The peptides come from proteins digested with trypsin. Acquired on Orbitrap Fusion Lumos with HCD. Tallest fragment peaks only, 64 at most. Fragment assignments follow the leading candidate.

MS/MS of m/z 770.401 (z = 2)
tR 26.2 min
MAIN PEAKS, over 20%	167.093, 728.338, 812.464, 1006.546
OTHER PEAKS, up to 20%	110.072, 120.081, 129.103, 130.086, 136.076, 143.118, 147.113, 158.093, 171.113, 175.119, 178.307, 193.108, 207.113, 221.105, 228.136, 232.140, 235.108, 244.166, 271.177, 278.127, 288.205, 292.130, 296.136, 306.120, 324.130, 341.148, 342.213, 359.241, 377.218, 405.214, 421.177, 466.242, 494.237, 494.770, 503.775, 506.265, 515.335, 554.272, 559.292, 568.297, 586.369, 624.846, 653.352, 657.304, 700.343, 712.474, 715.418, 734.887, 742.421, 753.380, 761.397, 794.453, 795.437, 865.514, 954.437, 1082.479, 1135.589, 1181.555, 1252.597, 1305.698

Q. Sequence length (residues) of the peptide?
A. Peptide length = 14 residues.

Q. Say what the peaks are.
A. 175.119 y1; 288.205 y2; 359.241 y3; 515.335 y5; 586.369 y6; 715.418 y7; 812.464 y8; 1006.546 y9; 503.775 y9++; 1135.589 y10; 568.297 y10++; 624.846 y11++; 1305.698 y12; 653.352 y12++; 734.887 y13++; 235.108 b2; 292.130 b3; 405.214 b4; 728.338 b6; 954.437 b8; 1181.555 b11; 1252.597 b12; 158.093 y1-NH3; 271.177 y2-NH3; 342.213 y3-NH3; 794.453 y8-H2O; 795.437 y8-NH3; 494.770 y9-H2O++; 559.292 y10-H2O++; 207.113 a2; 377.218 a4; 700.343 a6; 761.397 p-H2O++; 143.118 GI-CO internal; 171.113 GI internal; 228.136 AGV internal; 296.136 EH(cam)-CO internal; 306.120 EH(cam)-H2O internal; 324.130 EH(cam) internal; 494.237 GIEH(cam) internal; 110.072 imm H; 136.076 imm Y

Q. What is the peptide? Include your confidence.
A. AYGIEH(cam)PEAGVALR (good)

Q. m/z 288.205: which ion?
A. The ion y2 gives the peak at m/z 288.205; it corresponds to the last 2 residues (LR), charge 1+.

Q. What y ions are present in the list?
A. y1, y2, y3, y5, y6, y7, y8, y9, y10, y11, y12 and y13.

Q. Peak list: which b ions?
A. b2, b3, b4, b6, b8, b11 and b12.